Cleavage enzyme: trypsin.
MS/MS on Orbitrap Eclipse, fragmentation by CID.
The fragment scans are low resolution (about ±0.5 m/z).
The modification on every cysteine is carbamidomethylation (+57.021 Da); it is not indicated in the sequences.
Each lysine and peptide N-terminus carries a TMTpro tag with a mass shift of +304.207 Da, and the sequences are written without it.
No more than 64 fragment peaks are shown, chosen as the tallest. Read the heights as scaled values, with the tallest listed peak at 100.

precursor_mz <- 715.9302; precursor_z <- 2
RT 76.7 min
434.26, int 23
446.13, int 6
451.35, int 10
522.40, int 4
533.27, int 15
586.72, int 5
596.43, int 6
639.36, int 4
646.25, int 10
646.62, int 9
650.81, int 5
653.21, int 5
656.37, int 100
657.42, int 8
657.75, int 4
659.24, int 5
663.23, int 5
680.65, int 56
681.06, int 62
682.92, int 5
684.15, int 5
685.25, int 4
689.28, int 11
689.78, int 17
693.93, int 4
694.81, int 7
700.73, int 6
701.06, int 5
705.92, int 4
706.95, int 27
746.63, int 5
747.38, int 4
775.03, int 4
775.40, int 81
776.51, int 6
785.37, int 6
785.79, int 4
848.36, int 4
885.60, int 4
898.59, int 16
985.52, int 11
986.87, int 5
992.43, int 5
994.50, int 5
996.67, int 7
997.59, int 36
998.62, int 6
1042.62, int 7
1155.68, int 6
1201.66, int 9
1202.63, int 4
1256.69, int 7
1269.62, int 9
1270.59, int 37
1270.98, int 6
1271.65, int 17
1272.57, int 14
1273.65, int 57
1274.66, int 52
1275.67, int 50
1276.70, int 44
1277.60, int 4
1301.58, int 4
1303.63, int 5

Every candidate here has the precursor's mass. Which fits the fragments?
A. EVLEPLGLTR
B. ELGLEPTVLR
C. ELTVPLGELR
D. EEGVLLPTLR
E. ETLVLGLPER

Answer A: EVLEPLGLTR. Count of matched b and y ions: 13 for A, 3 for B, 5 for C, 4 for D and 5 for E.

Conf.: confident
Ions assigned:
- 446.13: y4
- 656.37: y6
- 785.37: y7
- 898.59: y8
- 997.59: y9
- 434.26: b1
- 533.27: b2
- 646.25: b3
- 775.40: b4
- 985.52: b6
- 1042.62: b7
- 1155.68: b8
- 1256.69: b9
- 639.36: y6-NH3
- 747.38: a4
- 706.95: precursor-H2O^2
- 657.42: y6 iso1
- 776.51: b4 iso1
- 998.62: y9 iso1